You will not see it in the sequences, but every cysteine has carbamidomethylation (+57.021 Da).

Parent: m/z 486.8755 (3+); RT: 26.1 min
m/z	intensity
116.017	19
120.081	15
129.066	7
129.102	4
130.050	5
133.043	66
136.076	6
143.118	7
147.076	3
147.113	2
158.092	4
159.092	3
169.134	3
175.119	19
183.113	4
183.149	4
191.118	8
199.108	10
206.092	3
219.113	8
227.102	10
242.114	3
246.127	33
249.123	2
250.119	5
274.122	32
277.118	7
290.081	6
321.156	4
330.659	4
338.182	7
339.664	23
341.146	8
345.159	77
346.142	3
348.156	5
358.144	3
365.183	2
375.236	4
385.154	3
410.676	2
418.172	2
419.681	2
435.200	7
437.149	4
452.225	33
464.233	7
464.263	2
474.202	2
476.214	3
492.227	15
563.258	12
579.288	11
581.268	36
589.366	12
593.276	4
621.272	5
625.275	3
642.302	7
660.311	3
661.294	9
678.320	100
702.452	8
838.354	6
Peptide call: CLAFECPENYR (firm)
Modified residues: only the fixed ones
Formula: C62H91N17O20S2
Theoretical neutral mass: 1457.6068 Da
Protein's organism: Homo sapiens
Precursor neutral mass: 1457.605 Da
What each peak is: F immonium = 120.081 | a1 = 133.043 | Y immonium = 136.076 | y1-NH3 = 158.092 | y1 = 175.119 | int(AF-CO) = 191.118 | int(PE-CO) = 199.108 | int(AF) = 219.113 | int(PE) = 227.102 | a2 = 246.127 | int(FE-CO) = 249.123 | b2 = 274.122 | int(FE) = 277.118 | int(EC) = 290.081 | y2-NH3 = 321.156 | y5-H2O++ = 330.659 | y2 = 338.182 | y5++ = 339.664 | int(PEN) = 341.146 | b3 = 345.159 | int(AFE) = 348.156 | y6-H2O++ = 410.676 | y6++ = 419.681 | y3-NH3 = 435.200 | int(FEC) = 437.149 | y3 = 452.225 | a4 = 464.233 | b4 = 492.227 | y4-H2O = 563.258 | y4 = 581.268 | a5 = 593.276 | b5 = 621.272 | y5-H2O = 660.311 | y5-NH3 = 661.294 | y5 = 678.320 | y6 = 838.354

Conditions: Digested with trypsin. Acquired on Q Exactive.